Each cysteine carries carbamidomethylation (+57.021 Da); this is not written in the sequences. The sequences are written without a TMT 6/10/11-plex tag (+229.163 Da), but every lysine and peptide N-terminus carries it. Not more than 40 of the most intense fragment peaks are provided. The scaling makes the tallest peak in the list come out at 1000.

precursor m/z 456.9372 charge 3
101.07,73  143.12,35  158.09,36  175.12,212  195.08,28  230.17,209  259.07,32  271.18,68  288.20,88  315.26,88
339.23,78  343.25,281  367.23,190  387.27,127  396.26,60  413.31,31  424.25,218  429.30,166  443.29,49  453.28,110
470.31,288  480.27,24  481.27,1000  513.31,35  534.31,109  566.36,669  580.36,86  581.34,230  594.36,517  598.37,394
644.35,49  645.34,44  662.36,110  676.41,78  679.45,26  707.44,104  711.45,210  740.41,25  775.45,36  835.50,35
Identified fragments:
mz,ion
101.07,Imm-Q
158.09,y1-NH3
175.12,y1
230.17,intact tag
271.18,y2-NH3
288.20,y2
339.23,a1
367.23,b1
387.27,y3
396.26,a2
424.25,b2
453.28,a3
470.31,y4-CH4SO
481.27,b3
534.31,y4
566.36,a4
594.36,b4
598.37,y5-CH4SO
645.34,y5-NH3
662.36,y5
679.45,a5
707.44,b5
711.45,y6-CH4SO
775.45,y6
835.50,b6
Peptide call: HGGILQM(ox)VLR [secure]
Modifications: oxidation on M7
Molecular formula: C57[13C]4H106N17[15N]O15S
Monoisotopic mass: 1367.7910 Da
Error: -0.9 ppm
Matched intensity: 80%
Source protein: Aconitate hydratase A (acnA, P63433)
Protein positions: 887-896
Taxon: Staphylococcus aureus
Neutral mass: 1367.790 Da
Stretches of unproven order: none

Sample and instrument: Source species: Staphylococcus aureus. Recorded for this sample: tmt mix: ticagrelor doses and temperatures (2D thermal proteome profiling). The digesting enzyme was trypsin. Instrument: Q Exactive.